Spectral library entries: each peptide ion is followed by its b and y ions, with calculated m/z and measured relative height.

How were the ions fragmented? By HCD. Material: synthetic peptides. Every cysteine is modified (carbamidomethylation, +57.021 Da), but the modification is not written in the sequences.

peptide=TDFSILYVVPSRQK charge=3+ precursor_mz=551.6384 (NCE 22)
217.082	25	b2
308.182	3	y5++
357.716	2	y6++
364.150	3	b3
407.251	1	y7++
451.182	1	b4
488.782	4	y8++
545.324	13	y9++
564.266	1	b5
601.866	12	y10++
615.357	13	y5
645.382	32	y11++
677.350	1	b6
714.426	4	y6
718.917	100	y12++
776.430	16	y13++
813.494	2	y7
840.414	1	b7
939.482	2	b8
976.557	1	y8
1089.641	1	y9

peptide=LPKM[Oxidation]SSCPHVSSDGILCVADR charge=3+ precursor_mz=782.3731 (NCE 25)
175.119	49	y1
211.144	27	b2
339.239	24	b3
527.744	71	b9++
577.278	77	b10++
620.282	26	y5
620.794	31	b11++
660.339	15	b6
721.824	23	b13++
733.366	51	y6
763.375	22	y14++
820.369	23	b7
886.906	15	y16++
903.472	57	y8
930.422	26	y17++
1003.940	31	y18++
1105.531	24	y10
1192.563	100	y11
1291.631	18	y12

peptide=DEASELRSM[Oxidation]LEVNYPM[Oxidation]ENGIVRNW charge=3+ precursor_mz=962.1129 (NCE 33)
205.097	30	y1
245.077	100	b2
316.114	31	b3
319.140	13	y2
403.146	11	b4
475.241	39	y3
518.224	10	b9++
574.310	30	y4
616.298	14	y10++
744.415	30	y6
858.458	43	y7
888.406	9	b8

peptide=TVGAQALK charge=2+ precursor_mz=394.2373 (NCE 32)
147.113	23	y1
201.123	28	b2
258.145	4	b3
260.197	26	y2
331.234	26	y3
459.293	6	y4
530.330	7	y5
587.351	100	y6
686.420	6	y7

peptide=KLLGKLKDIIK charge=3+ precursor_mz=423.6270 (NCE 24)
147.113	45	y1
242.186	7	b2
260.197	6	y2
270.697	1	b5++
308.705	4	y5++
327.239	3	b6++
355.270	3	b3
365.247	15	y6++
373.281	12	y3
391.287	5	b7++
429.295	3	y7++
448.800	12	b8++
457.805	20	y8++
488.308	10	y4
505.342	15	b9++
514.347	83	y9++
540.387	7	b5
561.884	37	b10++
570.889	100	y10++
616.403	7	y5
653.471	2	b6
729.487	4	y6
914.603	4	y8
1009.677	1	b9